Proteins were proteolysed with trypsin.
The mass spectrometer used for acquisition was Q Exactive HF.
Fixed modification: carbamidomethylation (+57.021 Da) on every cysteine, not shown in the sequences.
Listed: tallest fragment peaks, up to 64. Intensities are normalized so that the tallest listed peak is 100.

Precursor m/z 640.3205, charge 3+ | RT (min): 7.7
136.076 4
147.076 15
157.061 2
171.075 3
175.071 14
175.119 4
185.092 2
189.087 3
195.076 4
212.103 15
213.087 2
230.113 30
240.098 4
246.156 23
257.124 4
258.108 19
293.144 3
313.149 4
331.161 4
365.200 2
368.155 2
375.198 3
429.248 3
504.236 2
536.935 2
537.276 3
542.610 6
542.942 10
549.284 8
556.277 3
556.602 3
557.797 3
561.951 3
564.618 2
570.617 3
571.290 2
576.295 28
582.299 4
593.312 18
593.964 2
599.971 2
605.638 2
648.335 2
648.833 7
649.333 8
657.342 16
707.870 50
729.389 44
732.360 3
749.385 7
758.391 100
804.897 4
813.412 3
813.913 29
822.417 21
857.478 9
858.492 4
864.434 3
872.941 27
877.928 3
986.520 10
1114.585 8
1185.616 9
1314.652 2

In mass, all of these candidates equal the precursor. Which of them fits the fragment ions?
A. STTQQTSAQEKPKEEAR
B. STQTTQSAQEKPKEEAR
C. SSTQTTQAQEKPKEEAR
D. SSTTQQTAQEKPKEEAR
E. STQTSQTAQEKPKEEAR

Best fit: C

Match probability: 0.99
Annotated peaks: 147.076 -> a2 | 157.061 -> b2-H2O | 171.075 -> internal-ST-H2O | 175.071 -> b2 | 175.119 -> y1 | 189.087 -> internal-ST | 212.103 -> internal-TQ-H2O | 230.113 -> internal-TQ | 246.156 -> y2 | 258.108 -> b3-H2O | 313.149 -> internal-TQT-H2O | 331.161 -> internal-TQT | 365.200 -> y6(2+) | 375.198 -> y3 | 429.248 -> y7(2+) | 504.236 -> y4 | 549.284 -> y9-NH3(2+) | 557.797 -> y9(2+) | 582.299 -> y15(3+) | 593.312 -> y10(2+) | 648.335 -> y11-H2O(2+) | 648.833 -> y11-NH3(2+) | 649.333 -> y11-NH3(2+) isotope | 657.342 -> y11(2+) | 707.870 -> y12(2+) | 729.389 -> y6 | 749.385 -> y13-H2O(2+) | 758.391 -> y13(2+) | 813.412 -> y14-H2O(2+) | 813.913 -> y14-NH3(2+) | 822.417 -> y14(2+) | 857.478 -> y7 | 864.434 -> y15-NH3(2+) | 872.941 -> y15(2+) | 986.520 -> y8 | 1114.585 -> y9 | 1185.616 -> y10